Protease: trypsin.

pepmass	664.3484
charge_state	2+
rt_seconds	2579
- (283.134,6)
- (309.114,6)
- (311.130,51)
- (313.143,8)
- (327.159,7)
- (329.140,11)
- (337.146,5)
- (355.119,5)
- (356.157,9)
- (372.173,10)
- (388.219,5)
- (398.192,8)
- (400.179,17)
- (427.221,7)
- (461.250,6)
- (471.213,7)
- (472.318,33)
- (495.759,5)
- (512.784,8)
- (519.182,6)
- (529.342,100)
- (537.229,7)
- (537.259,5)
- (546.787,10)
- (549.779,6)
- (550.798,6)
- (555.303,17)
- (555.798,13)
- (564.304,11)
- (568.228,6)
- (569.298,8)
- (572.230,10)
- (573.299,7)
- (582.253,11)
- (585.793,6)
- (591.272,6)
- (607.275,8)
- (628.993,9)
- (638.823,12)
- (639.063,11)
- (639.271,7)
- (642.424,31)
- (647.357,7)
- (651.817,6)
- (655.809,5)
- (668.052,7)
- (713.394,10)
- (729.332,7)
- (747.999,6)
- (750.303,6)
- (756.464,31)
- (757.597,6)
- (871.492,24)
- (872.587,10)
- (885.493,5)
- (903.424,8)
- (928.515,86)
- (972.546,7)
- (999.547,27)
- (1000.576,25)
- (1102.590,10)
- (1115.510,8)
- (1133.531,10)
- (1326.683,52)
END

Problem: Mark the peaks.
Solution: 472.318 y4, 529.342 y5 +G, 642.424 y6 +I, 756.464 y7 +N, 871.492 y8 +D, 928.515 y9 +G, 999.547 y10 +A, 564.304 y11++ +Q, 329.140 b3 +EAQ, 400.179 b4 +A, 572.230 b6 +GD, 555.303 y11-H2O++, 555.798 y11-NH3++, 311.130 b3-H2O

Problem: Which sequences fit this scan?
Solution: EAQAGDNIGALLR (99%)

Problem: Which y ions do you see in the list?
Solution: y4, y5, y6, y7, y8, y9, y10 and y11.